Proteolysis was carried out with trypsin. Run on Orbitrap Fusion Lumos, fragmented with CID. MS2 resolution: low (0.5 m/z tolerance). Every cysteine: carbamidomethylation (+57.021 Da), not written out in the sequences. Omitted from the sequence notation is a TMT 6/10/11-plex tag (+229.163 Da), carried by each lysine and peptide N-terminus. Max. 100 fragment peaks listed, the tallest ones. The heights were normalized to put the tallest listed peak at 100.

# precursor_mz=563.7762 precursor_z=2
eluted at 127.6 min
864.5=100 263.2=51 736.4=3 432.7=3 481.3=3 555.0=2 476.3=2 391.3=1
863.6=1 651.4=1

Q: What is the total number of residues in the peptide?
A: Number of residues: 7.

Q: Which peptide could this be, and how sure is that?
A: DMPYQPF
Match probability: 0.98

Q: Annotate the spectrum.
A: 263.2: y2, 391.3: y3, 476.3: b2, 555.0: precursor-H2O(2+), 651.4: y5, 736.4: b4, 864.5: b5

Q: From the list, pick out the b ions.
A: b2, b4 and b5.

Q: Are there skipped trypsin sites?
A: No missed cleavages.

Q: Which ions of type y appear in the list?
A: y2, y3 and y5.

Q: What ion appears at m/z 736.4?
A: m/z 736.4 is assigned as b4, that is, the first 4 residues (DMPY), charge 1+.